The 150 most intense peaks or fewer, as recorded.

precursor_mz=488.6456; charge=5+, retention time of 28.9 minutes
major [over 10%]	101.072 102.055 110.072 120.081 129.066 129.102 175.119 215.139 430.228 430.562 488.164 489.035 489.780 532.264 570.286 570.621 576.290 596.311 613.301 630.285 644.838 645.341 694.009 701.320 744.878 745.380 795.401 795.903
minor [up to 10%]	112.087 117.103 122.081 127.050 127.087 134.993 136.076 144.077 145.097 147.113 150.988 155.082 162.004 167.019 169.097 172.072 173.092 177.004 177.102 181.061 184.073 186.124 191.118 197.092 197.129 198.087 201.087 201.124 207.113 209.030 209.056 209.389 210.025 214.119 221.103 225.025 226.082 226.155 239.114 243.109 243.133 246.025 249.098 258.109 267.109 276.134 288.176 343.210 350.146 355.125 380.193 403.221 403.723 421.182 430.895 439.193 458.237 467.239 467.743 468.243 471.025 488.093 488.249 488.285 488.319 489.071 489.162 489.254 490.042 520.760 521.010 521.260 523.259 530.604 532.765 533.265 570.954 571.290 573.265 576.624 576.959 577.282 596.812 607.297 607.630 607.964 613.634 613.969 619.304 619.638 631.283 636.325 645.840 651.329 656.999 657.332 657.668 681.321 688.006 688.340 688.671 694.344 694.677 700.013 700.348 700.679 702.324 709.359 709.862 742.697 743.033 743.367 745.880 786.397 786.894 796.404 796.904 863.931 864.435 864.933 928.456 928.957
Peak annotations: y1 (175.119); y4++ (288.176); y6++ (403.221); y7++ (467.743); y8++ (532.264); y9++ (596.311); y10++ (644.838); y10+++ (430.228); y11++ (709.359); y12++ (744.878); y13++ (795.401); y13+++ (530.604); y14++ (863.931); y14+++ (576.290); y15++ (928.456); y15+++ (619.304); y16+++ (656.999); y17+++ (700.013); y19+++ (742.697); b2 (214.119); y8-H2O++ (523.259); y10-NH3++ (636.325); y11-H2O++ (700.348); y13-H2O++ (786.397); y13-NH3++ (786.894); b2-NH3 (197.092); a2 (186.124); int. NGA (243.109); int. GAE (258.109); int. IEH (380.193); int. EHTA (439.193); E immonium (102.055); H immonium (110.072); R-NH3 immonium (112.087); y6++ isotope (403.723); y10+++ isotope (430.562); y10+++ 2nd isotope (430.895); y7++ isotope (468.243); y8++ isotope (532.765); y8++ 2nd isotope (533.265); y14+++ isotope (576.624); y14+++ 2nd isotope (576.959); y9++ isotope (596.812); y15+++ isotope (619.638); y10++ isotope (645.341); y10++ 2nd isotope (645.840); y16+++ isotope (657.332); y16+++ 2nd isotope (657.668); y11++ isotope (709.862); y19+++ isotope (743.033); y19+++ 2nd isotope (743.367); y12++ isotope (745.380); y12++ 2nd isotope (745.880); y13++ isotope (795.903); y13++ 2nd isotope (796.404); y13++ 3rd isotope (796.904); y14++ isotope (864.435); y14++ 2nd isotope (864.933); y15++ isotope (928.957)
Suggested sequence: VNGAEIEHTAEPKEETEIMRR
Confidence: very high
Next best: nothing close
Monoisotopic mass: 2438.1860 Da
Error: +2.3 ppm
Matched intensity: 43%
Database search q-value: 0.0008

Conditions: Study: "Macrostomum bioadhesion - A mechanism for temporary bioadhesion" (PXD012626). Taxon: Macrostomum lignano. Sample conditions: strain: DV1. enzyme=trypsin. Run on Q Exactive, fragmented with HCD.